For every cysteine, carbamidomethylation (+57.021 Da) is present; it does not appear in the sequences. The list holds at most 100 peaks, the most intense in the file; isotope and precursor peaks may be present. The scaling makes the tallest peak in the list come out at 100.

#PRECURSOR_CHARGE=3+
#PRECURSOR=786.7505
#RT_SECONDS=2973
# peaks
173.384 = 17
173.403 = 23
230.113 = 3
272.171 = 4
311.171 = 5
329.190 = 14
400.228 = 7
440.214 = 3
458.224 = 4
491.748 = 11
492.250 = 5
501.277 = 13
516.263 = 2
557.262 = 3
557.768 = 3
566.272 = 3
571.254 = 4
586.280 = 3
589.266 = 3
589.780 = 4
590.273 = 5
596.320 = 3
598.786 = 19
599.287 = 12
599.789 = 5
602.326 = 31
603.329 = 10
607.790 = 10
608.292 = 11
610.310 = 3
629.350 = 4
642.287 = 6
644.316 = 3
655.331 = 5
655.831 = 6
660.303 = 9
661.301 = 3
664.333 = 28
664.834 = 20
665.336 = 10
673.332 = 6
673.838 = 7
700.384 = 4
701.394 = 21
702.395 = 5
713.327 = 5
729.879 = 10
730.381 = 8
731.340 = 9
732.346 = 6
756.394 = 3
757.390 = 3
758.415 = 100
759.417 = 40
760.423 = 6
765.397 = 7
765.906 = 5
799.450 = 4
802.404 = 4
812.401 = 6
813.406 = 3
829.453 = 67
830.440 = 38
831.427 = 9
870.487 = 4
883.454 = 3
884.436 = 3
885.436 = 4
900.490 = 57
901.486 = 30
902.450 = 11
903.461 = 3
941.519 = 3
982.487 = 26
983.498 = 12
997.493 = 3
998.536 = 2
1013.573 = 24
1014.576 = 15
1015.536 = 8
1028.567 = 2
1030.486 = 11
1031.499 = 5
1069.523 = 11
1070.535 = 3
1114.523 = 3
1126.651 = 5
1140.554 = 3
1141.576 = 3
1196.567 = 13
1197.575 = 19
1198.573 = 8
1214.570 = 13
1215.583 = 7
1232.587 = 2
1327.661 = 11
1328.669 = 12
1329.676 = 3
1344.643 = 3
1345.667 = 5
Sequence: AGTVEMAAVAETTLLAAGVTTAGPR
How sure: 99%
Runners-up: n/a
PTMs: none; Precursor error: +1.5 ppm; Explained intensity: 56%; Bond coverage: 18 of 24; Protein match: non-specific serine/threonine protein kinase (pknB1, A0A0D8FTE6); Residues: 282-306; Precursor neutral mass: 2357.230 Da
Ions assigned: 230.11 [b3], 272.17 [y2], 311.17 [b4-H2O], 329.19 [y3], 400.23 [y4], 440.21 [b5-H2O], 458.22 [b5], 501.28 [y5], 571.25 [b6-H2O], 589.27 [b6], 602.33 [y6], 603.33 [y6 iso1], 642.29 [b7-H2O], 660.30 [b7], 661.30 [b7 iso1], 701.39 [y7], 702.40 [y7 iso1], 713.33 [b8-H2O], 731.34 [b8], 732.35 [b8 iso1], 758.42 [y8], 759.42 [y8 iso1], 760.42 [y8 iso2], 812.40 [b9-H2O], 813.41 [b9-H2O iso1], 829.45 [y9], 900.49 [y10], 901.49 [y10 iso1], 1013.57 [y11], 1014.58 [y11 iso1], 1015.54 [y21++], 1030.49 [b11], 1126.65 [y12], 1214.57 [b13-H2O], 1215.58 [b13-H2O iso1], 1232.59 [b13], 1327.66 [b14-H2O], 1328.67 [b14-H2O iso1], 1329.68 [b14-H2O iso2], 1345.67 [b14]

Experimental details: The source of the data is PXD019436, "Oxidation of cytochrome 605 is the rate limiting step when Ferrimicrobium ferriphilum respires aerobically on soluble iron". Derived from Ferrimicrobium acidiphilum DSM 19497. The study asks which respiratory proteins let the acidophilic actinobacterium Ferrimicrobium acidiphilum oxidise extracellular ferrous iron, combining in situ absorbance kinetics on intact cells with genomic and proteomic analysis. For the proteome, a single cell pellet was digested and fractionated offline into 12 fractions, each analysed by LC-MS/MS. The proteins underwent trypsin digestion. Run on Orbitrap Fusion, fragmented with HCD.